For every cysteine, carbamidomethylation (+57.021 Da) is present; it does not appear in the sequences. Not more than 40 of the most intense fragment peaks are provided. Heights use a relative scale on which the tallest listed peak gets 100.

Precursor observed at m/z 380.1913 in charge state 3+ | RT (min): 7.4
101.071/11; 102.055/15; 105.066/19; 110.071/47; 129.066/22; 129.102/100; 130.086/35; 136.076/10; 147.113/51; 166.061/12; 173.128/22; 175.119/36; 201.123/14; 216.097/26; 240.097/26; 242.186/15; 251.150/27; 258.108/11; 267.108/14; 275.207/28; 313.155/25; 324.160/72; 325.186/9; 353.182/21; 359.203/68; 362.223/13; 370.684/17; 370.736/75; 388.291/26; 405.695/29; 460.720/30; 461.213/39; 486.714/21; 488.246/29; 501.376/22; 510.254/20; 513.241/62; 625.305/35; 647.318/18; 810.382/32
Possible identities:
- LSQGQHEPSR - 0.99
Modifications: none
Intensity explained: 41%
Bonds covered: 7 of 9
Source protein: Longin domain-containing protein (AXG93_872s1020, A0A176VL59)
Position in protein: 213-222
Taxon: Marchantia polymorpha
Matched peaks:
m/z 175.12: y1 +R
m/z 359.20: y3 +PS
m/z 488.25: y4 +E
m/z 625.31: y5 +H
m/z 313.16: y5 2+
m/z 810.38: y7 +GQ
m/z 405.70: y7 2+
m/z 513.24: y9 2+ +SQ
m/z 201.12: b2 +LS
m/z 460.72: y8-H2O 2+
m/z 461.21: y8-NH3 2+
m/z 173.13: a2
m/z 101.07: immonium Q
m/z 102.06: immonium E
m/z 110.07: immonium H

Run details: Biological source: Marchantia polymorpha. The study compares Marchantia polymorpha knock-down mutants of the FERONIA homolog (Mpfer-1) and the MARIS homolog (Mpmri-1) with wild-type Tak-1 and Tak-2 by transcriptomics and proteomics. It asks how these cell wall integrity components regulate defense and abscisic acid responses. Experimental condition: run type: fraction series; material: thallus with rhizoids; pooled conditions: Tak-1, Tak-2, Mpfer-1, Mpmri-1; extract: strong cation exchange fractionation; fraction: SCX fraction 8. Proteins were digested with trypsin. MS instrument: Q Exactive Plus | fragmentation: HCD.